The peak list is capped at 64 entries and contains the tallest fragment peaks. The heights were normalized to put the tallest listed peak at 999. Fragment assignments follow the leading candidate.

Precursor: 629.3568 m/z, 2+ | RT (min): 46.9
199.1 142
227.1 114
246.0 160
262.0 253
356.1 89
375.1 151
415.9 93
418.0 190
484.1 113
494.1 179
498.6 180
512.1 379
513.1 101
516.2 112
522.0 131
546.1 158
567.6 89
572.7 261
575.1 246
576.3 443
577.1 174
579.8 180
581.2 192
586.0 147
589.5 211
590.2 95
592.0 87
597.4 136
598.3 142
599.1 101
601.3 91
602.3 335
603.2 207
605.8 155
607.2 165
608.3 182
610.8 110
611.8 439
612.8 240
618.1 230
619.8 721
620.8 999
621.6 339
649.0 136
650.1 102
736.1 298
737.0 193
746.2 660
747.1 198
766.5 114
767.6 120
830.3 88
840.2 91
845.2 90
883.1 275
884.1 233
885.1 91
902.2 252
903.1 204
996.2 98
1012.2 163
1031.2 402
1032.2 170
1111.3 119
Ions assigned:
246.0: y(2)
418.0: y(4)
546.1: y(5)
746.2: y(7)
845.2: y(8)
902.2: y(9)
1031.2: y(10)
516.2: y(10)++
572.7: y(11)++
356.1: b(3)
512.1: b(5)
1111.3: b(11)
494.1: b(5)-H2O
607.2: b(6)-H2O
484.1: a(5)
513.1: b(5) iso1
747.1: y(7) iso1
1032.2: y(10) iso1
Call: ILEGVLSQGDVK
Conf.: secure
Formula: C55H96N14O19; Calculated monoisotopic mass: 1256.6976 Da; Precursor mass error: +1.1 ppm; Intensity explained: 28%; Bonds covered: 9 of 11; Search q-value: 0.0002

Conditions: Enzyme: trypsin. The technique used to fragment the peptides was CID. Fragment m/z values are accurate only to about 0.5.